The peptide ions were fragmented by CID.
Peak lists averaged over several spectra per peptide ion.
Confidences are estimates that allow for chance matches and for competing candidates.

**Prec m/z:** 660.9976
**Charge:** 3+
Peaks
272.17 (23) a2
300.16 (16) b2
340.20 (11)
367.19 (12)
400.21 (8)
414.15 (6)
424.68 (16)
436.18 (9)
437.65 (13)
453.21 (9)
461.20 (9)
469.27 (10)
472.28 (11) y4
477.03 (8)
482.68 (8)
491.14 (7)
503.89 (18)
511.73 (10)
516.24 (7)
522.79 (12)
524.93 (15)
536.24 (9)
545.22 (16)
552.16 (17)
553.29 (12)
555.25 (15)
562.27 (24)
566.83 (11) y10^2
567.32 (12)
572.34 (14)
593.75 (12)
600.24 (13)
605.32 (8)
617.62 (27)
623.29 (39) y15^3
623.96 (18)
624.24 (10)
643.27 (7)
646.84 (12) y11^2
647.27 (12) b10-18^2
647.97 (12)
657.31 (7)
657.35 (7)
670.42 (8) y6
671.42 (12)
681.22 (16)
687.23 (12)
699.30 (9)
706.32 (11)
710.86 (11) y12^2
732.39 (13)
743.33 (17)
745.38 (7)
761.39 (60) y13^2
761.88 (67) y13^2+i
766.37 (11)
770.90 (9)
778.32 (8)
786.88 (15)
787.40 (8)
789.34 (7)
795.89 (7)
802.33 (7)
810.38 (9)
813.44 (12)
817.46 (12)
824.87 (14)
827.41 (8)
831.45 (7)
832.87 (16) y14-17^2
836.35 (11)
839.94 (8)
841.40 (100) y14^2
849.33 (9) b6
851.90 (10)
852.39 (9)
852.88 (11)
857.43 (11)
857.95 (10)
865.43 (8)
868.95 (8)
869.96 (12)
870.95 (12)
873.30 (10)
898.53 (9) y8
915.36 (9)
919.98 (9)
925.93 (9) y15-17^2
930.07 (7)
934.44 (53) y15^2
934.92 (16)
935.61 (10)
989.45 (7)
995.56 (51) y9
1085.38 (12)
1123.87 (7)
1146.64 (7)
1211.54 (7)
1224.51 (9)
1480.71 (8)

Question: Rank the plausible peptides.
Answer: LWC[+57.0215]TQC[+57.0215]HPDLVVPSLR
Match confidence: confident, 99%